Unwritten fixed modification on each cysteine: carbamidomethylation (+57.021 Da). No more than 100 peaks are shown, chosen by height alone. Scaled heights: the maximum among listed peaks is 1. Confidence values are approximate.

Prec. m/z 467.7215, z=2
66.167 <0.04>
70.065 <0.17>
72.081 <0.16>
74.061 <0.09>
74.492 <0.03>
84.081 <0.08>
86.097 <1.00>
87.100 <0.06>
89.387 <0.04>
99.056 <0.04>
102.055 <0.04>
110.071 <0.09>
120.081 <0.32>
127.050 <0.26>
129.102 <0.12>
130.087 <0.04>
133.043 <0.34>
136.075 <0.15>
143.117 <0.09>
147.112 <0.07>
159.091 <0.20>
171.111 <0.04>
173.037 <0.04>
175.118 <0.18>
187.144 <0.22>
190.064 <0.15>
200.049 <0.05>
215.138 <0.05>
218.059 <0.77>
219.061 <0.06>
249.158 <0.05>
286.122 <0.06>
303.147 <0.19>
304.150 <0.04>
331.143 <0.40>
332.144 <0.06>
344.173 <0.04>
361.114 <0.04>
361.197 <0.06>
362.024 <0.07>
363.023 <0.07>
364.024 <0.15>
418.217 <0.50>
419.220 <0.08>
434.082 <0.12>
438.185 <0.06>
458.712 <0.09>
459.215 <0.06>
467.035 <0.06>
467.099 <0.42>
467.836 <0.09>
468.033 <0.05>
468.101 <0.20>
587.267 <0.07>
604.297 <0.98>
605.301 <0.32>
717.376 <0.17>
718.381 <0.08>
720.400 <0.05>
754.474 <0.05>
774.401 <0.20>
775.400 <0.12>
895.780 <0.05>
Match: CGIWGWR (prob. 99%)
Mods: only the fixed ones
Formula: C43H59N13O9S
Calculated mass: 933.4279 Da
Matched intensity: 64%
Cleavages seen: 6 of 6
Protein: Ankyrin repeat domain-containing protein 13D (ANKRD13D, Q6ZTN6)
Organism: Homo sapiens
Measured neutral mass: 933.428 Da
Stretches of unproven order: none
Peaks accounted for:
mz,ion
175.118,y1+ +R
361.197,y2+ +W
418.217,y3+ +G
604.297,y4+ +W
717.376,y5+ +I
774.401,y6+ +G
218.059,b2+ +CG
331.143,b3+ +I
344.173,y2-NH3+
587.267,y4-NH3+
200.049,b2-H2O+
133.043,a1+
190.064,a2+
303.147,a3+
458.712,precursor-H2O++
143.117,internal-GI-CO
171.111,internal-GI
86.097,imm(L/I)
159.091,imm(W)
87.100,imm(L/I) iso1
219.061,b2+ iso1
304.150,a3+ iso1
332.144,b3+ iso1
419.220,y3+ iso1
459.215,precursor-H2O++ iso1
605.301,y4+ iso1
718.381,y5+ iso1
775.400,y6+ iso1

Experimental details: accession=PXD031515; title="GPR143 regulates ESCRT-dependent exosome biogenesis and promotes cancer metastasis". Material from Homo sapiens was analysed. Analysis was carried out on Q Exactive.